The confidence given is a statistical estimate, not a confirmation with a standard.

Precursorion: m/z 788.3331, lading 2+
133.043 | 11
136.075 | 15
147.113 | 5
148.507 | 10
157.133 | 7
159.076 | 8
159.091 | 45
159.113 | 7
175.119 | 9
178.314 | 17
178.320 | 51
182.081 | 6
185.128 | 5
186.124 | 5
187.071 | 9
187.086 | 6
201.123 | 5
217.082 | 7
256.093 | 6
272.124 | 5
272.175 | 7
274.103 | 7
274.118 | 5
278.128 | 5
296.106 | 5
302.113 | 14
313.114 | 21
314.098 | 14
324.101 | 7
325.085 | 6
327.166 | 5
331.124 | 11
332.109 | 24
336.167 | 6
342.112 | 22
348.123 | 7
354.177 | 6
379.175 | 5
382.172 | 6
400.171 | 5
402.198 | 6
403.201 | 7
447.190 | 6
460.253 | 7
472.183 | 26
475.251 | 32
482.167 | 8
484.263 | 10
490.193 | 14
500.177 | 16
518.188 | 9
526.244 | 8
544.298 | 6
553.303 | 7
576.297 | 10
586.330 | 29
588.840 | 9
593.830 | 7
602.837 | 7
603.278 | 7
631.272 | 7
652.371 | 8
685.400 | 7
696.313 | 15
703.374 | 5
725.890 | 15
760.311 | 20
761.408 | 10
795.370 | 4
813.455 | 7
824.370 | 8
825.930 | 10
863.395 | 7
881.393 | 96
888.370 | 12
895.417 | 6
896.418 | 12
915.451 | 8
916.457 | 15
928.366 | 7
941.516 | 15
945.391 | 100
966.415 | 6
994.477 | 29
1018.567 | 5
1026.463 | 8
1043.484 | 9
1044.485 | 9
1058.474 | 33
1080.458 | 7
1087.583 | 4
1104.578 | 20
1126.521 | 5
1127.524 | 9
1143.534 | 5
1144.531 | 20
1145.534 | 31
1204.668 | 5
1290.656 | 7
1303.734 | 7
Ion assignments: 175.12 [y1 +R], 278.13 [y2 +C], 379.18 [y3 +T], 526.24 [y4 +F], 760.31 [y6 +SM(ox)], 888.37 [y7 +Q], 945.39 [y8 +G], 1058.47 [y9 +L], 217.08 [b2 +ES], 332.11 [b3 +D], 518.19 [b4 +W], 631.27 [b5 +L], 696.31 [y6-CH4SO], 824.37 [y7-CH4SO], 881.39 [y8-CH4SO], 928.37 [y8-NH3], 994.48 [y9-CH4SO], 314.10 [b3-H2O], 500.18 [b4-H2O], 490.19 [a4], 603.28 [a5], 159.09 [imm W]
Leading candidate: ESDWLGQSM(ox)FTCR
Estimated confidence: near certain
Mods: oxidation on M9; Formula: C66H98N18O23S2; Calculated monoisotopic mass: 1574.6494 Da; Precursor error: +1.4 ppm; Bond coverage: 10 of 12; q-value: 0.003; Protein's organism: Homo sapiens; Neutral mass: 1574.652 Da

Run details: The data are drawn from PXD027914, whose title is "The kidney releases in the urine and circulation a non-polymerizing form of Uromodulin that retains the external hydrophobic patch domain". Sample species: Homo sapiens. The sample: method: Orbitrap Fusion Lumos, trypsin digest, EThcD. Digestion enzyme: trypsin. These are HCD spectra.